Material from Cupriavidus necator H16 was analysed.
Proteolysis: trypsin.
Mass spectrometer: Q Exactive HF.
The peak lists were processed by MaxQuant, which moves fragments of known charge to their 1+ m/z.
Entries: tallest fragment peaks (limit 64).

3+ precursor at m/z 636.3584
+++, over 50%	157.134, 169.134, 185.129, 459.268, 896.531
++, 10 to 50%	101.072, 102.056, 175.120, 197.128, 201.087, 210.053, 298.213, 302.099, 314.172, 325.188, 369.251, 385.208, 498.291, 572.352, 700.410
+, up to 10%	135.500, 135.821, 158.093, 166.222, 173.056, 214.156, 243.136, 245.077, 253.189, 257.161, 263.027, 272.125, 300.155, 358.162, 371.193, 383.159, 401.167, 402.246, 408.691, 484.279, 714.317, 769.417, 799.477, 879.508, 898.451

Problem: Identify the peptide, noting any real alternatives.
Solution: AIIAEVGDEIPVQLGGGIR
Probability correct: 99%
Lower-ranked matches: n/a

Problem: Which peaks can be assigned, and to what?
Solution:
m/z 175.120: y1
m/z 402.246: y4
m/z 459.268: y5
m/z 572.352: y6
m/z 700.410: y7
m/z 799.477: y8
m/z 896.531: y9
m/z 185.129: b2
m/z 298.213: b3
m/z 369.251: b4
m/z 498.291: b5
m/z 769.417: b8
m/z 898.451: b9
m/z 158.093: y1-NH3
m/z 879.508: y9-NH3
m/z 157.134: a2
m/z 169.134: int(PV-CO)
m/z 173.056: int(GD)
m/z 197.128: int(PV)
m/z 201.087: int(AE)
m/z 243.136: int(EI)
m/z 245.077: int(DE)
m/z 272.125: int(VGD)
m/z 300.155: int(AEV)
m/z 302.099: int(GDE)
m/z 314.172: int(IAE)
m/z 325.188: int(PVQ)
m/z 358.162: int(DEI)
m/z 401.167: int(EVGD)
m/z 101.072: Imm-Q
m/z 102.056: Imm-E